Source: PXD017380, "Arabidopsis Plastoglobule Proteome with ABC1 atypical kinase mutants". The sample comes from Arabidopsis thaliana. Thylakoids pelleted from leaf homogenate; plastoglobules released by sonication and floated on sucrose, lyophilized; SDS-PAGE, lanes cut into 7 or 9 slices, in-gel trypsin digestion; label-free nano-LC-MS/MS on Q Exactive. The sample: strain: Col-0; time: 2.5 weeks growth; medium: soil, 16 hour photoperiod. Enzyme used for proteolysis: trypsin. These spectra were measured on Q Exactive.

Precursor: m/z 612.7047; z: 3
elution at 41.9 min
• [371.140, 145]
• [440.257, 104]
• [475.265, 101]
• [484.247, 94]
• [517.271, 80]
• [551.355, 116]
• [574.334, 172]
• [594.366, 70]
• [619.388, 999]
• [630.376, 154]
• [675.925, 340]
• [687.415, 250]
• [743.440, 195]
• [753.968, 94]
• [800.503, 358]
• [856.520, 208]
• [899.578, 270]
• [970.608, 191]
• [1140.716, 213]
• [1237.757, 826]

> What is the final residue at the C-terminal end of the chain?
Lysine, K.

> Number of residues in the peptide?
The peptide has 18 residues.

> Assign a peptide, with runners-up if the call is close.
ESIGVIPGLAVILVGDRK
Posterior probability: 0.99

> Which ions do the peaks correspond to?
y4 = 475.265 | y5 = 574.334 | y6 = 687.415 | y7 = 800.503 | y8 = 899.578 | y9 = 970.608 | y11 = 1140.716 | y12^2+ = 619.388 | y13^2+ = 675.925 | int. PGLAVI = 551.355

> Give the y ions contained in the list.
y4, y5, y6, y7, y8, y9, y11, y12 and y13.